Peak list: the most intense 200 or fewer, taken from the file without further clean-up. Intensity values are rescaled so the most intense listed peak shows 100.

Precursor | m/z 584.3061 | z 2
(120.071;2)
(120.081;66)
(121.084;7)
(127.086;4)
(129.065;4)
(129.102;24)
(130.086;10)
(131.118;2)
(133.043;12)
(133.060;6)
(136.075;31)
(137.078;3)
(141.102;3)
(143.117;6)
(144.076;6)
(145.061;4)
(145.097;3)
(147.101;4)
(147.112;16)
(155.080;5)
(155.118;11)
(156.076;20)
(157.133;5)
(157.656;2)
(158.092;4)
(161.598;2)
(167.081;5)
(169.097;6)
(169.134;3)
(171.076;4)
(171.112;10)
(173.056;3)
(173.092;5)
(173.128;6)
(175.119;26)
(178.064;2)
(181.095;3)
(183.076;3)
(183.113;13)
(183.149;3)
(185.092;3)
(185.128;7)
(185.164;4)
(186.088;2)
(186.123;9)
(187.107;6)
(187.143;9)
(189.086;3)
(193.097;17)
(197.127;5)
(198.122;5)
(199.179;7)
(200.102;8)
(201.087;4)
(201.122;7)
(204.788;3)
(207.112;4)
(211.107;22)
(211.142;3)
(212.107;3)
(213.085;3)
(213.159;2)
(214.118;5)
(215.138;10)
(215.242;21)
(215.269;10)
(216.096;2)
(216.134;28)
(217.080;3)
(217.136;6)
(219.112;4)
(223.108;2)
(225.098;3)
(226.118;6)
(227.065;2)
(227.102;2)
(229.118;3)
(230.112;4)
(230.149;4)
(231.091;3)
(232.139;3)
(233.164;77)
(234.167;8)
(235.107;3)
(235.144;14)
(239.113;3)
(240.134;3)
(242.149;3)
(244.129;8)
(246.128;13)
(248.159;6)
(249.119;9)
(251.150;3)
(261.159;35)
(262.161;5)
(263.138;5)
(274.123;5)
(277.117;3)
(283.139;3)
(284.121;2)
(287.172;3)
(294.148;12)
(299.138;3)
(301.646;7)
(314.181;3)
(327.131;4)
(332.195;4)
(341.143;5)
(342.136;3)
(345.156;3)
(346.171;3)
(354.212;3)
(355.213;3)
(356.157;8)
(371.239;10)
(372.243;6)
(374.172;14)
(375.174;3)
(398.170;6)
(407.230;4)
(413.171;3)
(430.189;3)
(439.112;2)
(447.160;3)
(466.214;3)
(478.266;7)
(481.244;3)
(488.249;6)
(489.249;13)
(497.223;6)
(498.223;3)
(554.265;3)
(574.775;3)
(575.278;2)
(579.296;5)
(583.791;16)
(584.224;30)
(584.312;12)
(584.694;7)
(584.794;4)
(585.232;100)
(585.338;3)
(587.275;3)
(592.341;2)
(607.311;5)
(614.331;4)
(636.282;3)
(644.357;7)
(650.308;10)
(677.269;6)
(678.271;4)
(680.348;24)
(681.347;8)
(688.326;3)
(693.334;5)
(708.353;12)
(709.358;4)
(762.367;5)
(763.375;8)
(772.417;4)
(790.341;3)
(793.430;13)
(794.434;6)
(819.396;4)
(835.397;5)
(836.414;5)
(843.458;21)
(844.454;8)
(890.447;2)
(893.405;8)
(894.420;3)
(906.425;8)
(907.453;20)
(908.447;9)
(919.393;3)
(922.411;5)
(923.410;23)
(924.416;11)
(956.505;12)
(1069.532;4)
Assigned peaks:
  120.081 imm F
  121.084 imm F iso1
  129.102 y1-H2O
  130.086 y1-NH3
  147.112 y1
  230.149 y2-CH4SO
  233.164 a2
  234.167 a2 iso1
  261.159 b2
  262.161 b2 iso1
  277.117 y2-NH3
  294.148 y2
  314.181 b3-H2O
  332.195 b3
  346.171 y6-NH3++
  407.230 y3
  430.189 int AQTE
  478.266 y4
  607.311 y5
  644.357 y6-CH4SO
  708.353 y6
  709.358 y6 iso1
  772.417 y7-CH4SO
  819.396 y7-NH3
  836.414 y7
  843.458 y8-CH4SO
  844.454 y8-CH4SO iso1
  907.453 y8
Top candidate: FLAQTEALM(ox)K
Posterior probability: 99%
Also possible: none in contention
Modifications: oxidation on M9 | Precursor error: -2.5 ppm | Precursor neutral mass: 1166.598 Da | Termini: one end was not made by the enzyme | Residues whose order the peaks leave open: F1-L2

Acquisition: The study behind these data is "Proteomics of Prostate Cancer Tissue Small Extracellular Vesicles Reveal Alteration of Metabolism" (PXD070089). The sample was taken from Mus musculus. The study compares the proteome of small extracellular vesicles isolated from orthotopic prostate tumours in nude mice with those from normal prostate tissue, to find metabolic changes linked to prostate cancer. Tumours came from implanted luciferase-labelled prostate cancer cells, and tissues were harvested after four weeks. Experimental condition: material: prostate tissue small extracellular vesicles; extract: ultracentrifugation with iodixanol density cushion. The digestion used trypsin. MS instrument: Q Exactive HF | fragmentation: HCD.